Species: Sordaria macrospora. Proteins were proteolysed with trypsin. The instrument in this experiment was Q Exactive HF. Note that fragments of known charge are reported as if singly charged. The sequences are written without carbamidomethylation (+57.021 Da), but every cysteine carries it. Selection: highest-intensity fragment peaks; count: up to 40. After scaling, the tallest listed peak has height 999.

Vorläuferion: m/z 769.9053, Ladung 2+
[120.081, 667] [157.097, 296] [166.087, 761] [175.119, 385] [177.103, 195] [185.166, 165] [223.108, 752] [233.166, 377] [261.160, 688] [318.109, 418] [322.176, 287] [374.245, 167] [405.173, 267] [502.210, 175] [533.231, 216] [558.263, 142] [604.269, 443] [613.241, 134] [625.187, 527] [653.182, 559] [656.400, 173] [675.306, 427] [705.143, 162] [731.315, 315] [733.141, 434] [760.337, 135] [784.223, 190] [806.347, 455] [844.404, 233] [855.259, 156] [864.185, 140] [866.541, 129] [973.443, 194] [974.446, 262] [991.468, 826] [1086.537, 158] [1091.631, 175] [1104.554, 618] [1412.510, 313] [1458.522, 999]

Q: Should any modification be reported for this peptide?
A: Nope.

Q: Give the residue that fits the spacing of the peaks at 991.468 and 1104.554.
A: The interval measures 113.086 and matches leucine or isoleucine (L/I), residue mass 113.084.

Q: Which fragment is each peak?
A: y1 +F = 166.087 | y2 +G = 223.108 | y3 +V = 322.176 | b2 +FL = 261.160 | b3 +I = 374.245 | b8 = 991.468 | b9 +L = 1104.554 | b8-17 = 974.446 | b9-18 = 1086.537 | a2 = 233.166 | VG internal = 157.097 | CNNL internal = 502.210 | imm(F) = 120.081

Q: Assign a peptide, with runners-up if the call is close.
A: FLITQCNNLIVGF
How sure: very strong

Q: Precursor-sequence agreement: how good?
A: The deviation from the calculated m/z of 769.9054 is -0.2 ppm.

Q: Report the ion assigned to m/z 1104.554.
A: What appears at m/z 1104.554 is b9, namely the first 9 residues (FLITQCNNL), charge 1+.